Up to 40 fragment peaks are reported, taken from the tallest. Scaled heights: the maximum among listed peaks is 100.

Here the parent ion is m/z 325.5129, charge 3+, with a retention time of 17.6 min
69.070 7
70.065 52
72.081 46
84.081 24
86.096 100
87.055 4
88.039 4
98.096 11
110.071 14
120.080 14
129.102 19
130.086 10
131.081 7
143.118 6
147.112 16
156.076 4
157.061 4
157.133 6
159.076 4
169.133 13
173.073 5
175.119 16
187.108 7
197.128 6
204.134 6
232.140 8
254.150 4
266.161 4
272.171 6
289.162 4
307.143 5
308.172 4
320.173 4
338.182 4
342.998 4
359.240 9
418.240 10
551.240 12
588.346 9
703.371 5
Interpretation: IASDGLK(cm)GR - 0.75
Neutral mass: 973.517 Da
Fragment assignments:
| m/z | ion |
|---|---|
| 86.096 | immonium L/I |
| 88.039 | immonium D |
| 157.133 | a2 |
| 175.119 | y1 |
| 232.140 | y2 |
| 254.150 | b3-H2O |
| 418.240 | y3 |
| 588.346 | y5 |
| 703.371 | y6 |

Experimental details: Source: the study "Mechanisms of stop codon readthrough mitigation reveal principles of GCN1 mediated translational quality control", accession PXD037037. Species in the dataset: Caenorhabditis elegans and Homo sapiens. Enzyme used for proteolysis: trypsin. Fragmentation was carried out by HCD, with Q Exactive HF as the instrument.